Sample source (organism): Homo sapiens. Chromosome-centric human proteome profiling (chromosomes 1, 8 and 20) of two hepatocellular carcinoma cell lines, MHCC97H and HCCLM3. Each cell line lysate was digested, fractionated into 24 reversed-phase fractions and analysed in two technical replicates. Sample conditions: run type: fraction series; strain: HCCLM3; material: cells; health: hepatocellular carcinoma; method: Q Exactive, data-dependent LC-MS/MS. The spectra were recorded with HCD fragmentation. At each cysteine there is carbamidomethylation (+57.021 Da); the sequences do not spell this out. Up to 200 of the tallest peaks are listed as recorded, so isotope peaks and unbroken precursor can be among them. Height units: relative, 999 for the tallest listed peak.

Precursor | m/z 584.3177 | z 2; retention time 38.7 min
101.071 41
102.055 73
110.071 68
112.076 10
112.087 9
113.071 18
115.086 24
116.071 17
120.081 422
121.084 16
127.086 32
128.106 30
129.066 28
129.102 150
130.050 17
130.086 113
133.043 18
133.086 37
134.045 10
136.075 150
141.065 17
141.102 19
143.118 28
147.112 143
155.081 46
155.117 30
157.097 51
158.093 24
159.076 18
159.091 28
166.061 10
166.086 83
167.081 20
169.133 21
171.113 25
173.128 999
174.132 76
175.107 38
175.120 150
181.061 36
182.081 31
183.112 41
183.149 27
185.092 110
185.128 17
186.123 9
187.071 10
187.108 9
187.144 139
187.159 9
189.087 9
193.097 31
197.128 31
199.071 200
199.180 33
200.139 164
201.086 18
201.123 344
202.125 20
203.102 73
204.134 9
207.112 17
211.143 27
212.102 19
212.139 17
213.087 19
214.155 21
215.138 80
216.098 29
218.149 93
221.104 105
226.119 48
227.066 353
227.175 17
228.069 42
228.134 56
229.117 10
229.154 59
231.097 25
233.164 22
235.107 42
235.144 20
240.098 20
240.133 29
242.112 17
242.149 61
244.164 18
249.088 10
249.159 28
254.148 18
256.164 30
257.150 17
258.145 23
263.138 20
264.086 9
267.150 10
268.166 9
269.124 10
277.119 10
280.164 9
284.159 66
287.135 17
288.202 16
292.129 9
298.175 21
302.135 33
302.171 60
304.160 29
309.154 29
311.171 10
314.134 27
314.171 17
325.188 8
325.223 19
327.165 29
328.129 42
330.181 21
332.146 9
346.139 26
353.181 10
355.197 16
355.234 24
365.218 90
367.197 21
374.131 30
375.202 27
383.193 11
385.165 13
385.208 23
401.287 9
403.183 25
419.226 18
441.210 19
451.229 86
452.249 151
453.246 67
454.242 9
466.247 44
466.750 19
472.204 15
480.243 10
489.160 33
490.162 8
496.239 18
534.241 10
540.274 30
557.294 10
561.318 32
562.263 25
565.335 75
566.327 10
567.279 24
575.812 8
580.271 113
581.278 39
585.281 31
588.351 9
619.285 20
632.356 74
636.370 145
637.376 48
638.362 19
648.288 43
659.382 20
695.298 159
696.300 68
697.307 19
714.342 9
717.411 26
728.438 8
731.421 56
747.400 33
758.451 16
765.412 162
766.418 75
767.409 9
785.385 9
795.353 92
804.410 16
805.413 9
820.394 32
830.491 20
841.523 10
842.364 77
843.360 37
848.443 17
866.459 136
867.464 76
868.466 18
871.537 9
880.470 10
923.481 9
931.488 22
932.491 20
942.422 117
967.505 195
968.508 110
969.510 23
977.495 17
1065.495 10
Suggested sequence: SLTTEALSFAK
Certainty: high
Mass error: +2.2 ppm
Peak annotations:
- a2+, 173.128
- imm. F, 120.081
- b2+, 201.123
- y9+, 967.505
- y2-H2O+, 200.139
- y7+, 765.412
- y4+, 452.249
- y1-H2O+, 129.102
- y6+, 636.370
- y1+, 147.112
- internal-LT-CO, 187.144
- y8+, 866.459
- y1-NH3+, 130.086
- internal-TT-H2O, 185.092
- y9+ M+1, 968.508
- y2+, 218.149
- y3+, 365.218
- internal-LT, 215.138
- y8+ M+1, 867.464
- a2+ M+1, 174.132
- y7+ M+1, 766.418
- y5+, 565.335
- imm. E, 102.055
- internal-TT, 203.102
- b3-H2O+, 284.159
- b3+, 302.171
- y6+ M+1, 637.376
- internal-SF, 235.107
- b2-H2O+, 183.112
- internal-TT-CO, 175.107
- internal-TEA, 302.135
- y7-H2O+, 747.400
- internal-LT-H2O, 197.128
- internal-TTE-H2O, 314.134
- internal-TE, 231.097
- internal-TTEA, 403.183
- y9+ M+2, 969.510
- b4-H2O+, 385.208
- b2+ M+1, 202.125
- internal-TE-H2O, 213.087
- internal-EA, 201.086
- y8+ M+2, 868.466
- internal-ALSF, 419.226
- internal-AL, 185.128
- y8-H2O+, 848.443
- internal-SF-CO, 207.112
- internal-EAL, 314.171
- imm. F M+1, 121.084
- internal-TTE, 332.146